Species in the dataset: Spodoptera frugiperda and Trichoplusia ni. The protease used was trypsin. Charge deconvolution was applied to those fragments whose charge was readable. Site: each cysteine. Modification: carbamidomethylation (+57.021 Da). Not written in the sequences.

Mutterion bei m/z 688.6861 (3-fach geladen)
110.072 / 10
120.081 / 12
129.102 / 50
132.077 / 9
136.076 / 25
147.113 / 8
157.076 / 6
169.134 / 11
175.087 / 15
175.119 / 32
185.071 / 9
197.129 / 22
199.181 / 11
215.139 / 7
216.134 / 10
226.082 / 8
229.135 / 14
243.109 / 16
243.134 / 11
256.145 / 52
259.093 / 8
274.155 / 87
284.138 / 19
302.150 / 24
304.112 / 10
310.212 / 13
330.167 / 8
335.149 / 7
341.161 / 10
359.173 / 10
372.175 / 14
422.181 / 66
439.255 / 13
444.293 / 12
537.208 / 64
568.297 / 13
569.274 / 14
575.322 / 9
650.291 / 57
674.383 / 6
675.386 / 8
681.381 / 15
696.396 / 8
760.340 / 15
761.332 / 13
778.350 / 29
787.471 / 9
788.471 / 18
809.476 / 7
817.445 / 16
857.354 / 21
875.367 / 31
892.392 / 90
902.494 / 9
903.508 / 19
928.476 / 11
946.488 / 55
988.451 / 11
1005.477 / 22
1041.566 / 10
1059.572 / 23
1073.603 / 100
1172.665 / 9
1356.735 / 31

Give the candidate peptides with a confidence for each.
YSKPVIEELINQLDSCR [almost certain]

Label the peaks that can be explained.
y1 = 175.119, y2 = 335.149, y3 = 422.181, y4 = 537.208, y5 = 650.291, y6 = 778.350, y7 = 892.392, y8 = 1005.477, b5 = 575.322, b7 = 817.445, b8 = 946.488, b9 = 1059.572, b10 = 1172.665, y6-H2O = 760.340, y6-NH3 = 761.332, y7-NH3 = 875.367, y8-NH3 = 988.451, b8-H2O = 928.476, b9-H2O = 1041.566, internal PV-CO = 169.134, internal PV = 197.129, internal IE-CO = 215.139, internal SK = 216.134, internal NQ = 243.109, internal IE = 243.134, internal EE = 259.093, internal PVI = 310.212, internal IEE = 372.175, internal PVIE = 439.255, internal PVIEE = 568.297, internal PVIEEL = 681.381, Imm-Y = 136.076

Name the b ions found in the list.
b5, b7, b8, b9 and b10.

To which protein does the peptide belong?
Geranylgeranyl transferase type-2 subunit alpha (SFRICE_003223, A0A2H1VLJ4, Spodoptera frugiperda), residues 346 to 362 (not unique: other genes encoding it, 1).

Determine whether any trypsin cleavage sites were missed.
No, none.

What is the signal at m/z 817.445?
Assignment for m/z 817.445: b7, i.e. the first 7 residues (YSKPVIE), charge 1+.